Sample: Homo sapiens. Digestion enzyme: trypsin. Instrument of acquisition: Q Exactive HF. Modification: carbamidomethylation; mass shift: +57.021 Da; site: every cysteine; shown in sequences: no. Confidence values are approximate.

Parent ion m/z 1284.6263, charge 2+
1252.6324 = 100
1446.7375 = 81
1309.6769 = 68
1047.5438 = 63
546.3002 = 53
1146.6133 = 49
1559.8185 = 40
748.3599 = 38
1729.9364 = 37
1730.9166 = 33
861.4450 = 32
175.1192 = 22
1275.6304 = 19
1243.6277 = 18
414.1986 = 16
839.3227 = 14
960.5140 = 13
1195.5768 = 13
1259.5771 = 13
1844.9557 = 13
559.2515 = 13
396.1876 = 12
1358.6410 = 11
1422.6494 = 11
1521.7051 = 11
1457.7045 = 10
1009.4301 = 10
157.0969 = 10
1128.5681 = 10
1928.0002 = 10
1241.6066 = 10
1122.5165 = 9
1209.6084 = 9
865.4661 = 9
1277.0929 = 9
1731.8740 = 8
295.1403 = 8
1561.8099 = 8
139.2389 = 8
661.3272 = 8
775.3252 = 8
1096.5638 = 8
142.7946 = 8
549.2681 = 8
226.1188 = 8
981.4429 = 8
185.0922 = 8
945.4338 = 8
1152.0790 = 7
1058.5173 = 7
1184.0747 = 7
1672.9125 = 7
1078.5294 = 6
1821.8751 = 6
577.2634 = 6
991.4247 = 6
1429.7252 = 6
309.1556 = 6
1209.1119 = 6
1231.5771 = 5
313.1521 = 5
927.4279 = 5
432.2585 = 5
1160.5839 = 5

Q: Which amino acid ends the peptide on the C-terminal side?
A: Arginine (R)

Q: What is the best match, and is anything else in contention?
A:
  SPQTYM(ox)DGLLHYVSVISDNSGLR	99%

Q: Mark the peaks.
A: 157.0969 -> a2, 175.1192 -> y1, 185.0922 -> b2, 226.1188 -> PQ internal, 295.1403 -> b3-H2O, 313.1521 -> b3, 396.1876 -> b4-H2O, 414.1986 -> b4, 432.2585 -> y4, 546.3002 -> y5, 549.2681 -> a5, 559.2515 -> b5-H2O, 577.2634 -> b5, 661.3272 -> y6, 748.3599 -> y7, 775.3252 -> b7-CH4SO, 839.3227 -> b7, 861.4450 -> y8, 865.4661 -> y16++, 945.4338 -> b9-CH4SO, 960.5140 -> y9, 981.4429 -> a9, 991.4247 -> b9-H2O, 1009.4301 -> b9, 1047.5438 -> y10, 1058.5173 -> b10-CH4SO, 1122.5165 -> b10, 1146.6133 -> y11, 1184.0747 -> y21-NH3++, 1195.5768 -> b11-CH4SO, 1231.5771 -> a11, 1252.6324 -> parent-CH4SO++, 1259.5771 -> b11, 1275.6304 -> parent-H2O++, 1309.6769 -> y12, 1358.6410 -> b12-CH4SO, 1422.6494 -> b12, 1446.7375 -> y13, 1457.7045 -> b13-CH4SO, 1521.7051 -> b13, 1559.8185 -> y14, 1672.9125 -> y15, 1729.9364 -> y16, 1844.9557 -> y17, 1928.0002 -> y18-CH4SO